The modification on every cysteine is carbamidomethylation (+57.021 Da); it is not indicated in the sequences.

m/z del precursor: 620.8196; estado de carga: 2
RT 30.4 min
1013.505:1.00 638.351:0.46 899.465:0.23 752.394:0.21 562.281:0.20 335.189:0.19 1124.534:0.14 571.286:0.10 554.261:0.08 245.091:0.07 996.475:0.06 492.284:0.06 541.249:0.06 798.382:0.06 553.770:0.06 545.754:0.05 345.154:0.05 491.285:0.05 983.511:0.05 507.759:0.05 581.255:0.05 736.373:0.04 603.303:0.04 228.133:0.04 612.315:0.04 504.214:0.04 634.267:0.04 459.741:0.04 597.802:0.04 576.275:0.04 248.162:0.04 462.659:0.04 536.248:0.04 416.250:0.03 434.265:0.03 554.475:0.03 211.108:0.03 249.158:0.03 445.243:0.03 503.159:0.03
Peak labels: 211.11 [b2-NH3] | 228.13 [b2] | 248.16 [y2] | 335.19 [y3] | 416.25 [y4-H2O] | 434.27 [y4] | 491.29 [y5] | 562.28 [y10-H2O++] | 571.29 [y10++] | 612.32 [p-NH3++] | 638.35 [y6] | 752.39 [y7] | 899.47 [y8] | 996.48 [y9-NH3] | 1013.51 [y9] | 1124.53 [y10-NH3]
ID: VQNFNFGVSTK
Probability: 99%
Modifications: none; Share of listed intensity explained: 72%; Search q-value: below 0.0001; Order not fixed by the main ion series: T10-K11

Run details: Organism: Brucella abortus. Sample details: material: cell lysate; extract: Strep-tag affinity pull-down of MpcA (MagStrep XT beads). Protease: trypsin. Data were collected on timsTOF Pro.